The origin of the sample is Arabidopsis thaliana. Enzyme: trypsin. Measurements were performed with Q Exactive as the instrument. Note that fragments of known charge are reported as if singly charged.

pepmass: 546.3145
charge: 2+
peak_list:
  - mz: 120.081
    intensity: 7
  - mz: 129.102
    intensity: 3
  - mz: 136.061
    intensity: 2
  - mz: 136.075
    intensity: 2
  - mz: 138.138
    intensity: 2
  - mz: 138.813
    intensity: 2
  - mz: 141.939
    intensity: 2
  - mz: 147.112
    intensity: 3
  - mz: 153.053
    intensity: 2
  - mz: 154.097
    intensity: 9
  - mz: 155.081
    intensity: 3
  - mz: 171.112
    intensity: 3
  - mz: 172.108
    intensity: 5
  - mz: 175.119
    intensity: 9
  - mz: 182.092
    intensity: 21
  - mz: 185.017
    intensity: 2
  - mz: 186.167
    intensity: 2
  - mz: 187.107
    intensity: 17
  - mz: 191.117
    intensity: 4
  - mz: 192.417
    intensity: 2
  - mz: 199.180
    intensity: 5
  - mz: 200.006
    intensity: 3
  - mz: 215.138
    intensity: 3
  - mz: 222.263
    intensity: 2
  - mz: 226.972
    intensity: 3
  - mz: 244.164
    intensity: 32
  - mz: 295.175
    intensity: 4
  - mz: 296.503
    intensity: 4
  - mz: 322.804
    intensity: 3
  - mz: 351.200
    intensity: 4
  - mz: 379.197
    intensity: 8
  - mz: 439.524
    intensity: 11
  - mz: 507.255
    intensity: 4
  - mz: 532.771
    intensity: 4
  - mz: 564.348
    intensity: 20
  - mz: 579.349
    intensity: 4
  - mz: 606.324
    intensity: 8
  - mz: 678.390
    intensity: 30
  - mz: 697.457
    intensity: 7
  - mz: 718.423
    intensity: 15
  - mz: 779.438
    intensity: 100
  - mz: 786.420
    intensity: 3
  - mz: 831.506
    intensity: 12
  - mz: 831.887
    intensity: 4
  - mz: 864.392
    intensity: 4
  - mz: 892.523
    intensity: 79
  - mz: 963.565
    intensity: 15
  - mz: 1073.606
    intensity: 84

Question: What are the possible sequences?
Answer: QAITNYLLR
Probability correct: 99%

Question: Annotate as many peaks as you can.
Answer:
y1	175.119
y4	564.348
y5	678.390
y6	779.438
y7	892.523
y8	963.565
b2-H2O	182.092
b3-H2O	295.175
b7-H2O	786.420
a2	172.108
IT internal	215.138
Y immonium	136.075

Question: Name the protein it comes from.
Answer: Ankyrin repeat domain-containing protein, chloroplastic (AKRP, Q05753), residues 306 to 314 (not unique: other genes encoding it, 3).

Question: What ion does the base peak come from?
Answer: The m/z 779.438 peak is y6, meaning the last 6 residues (TNYLLR), charge 1+.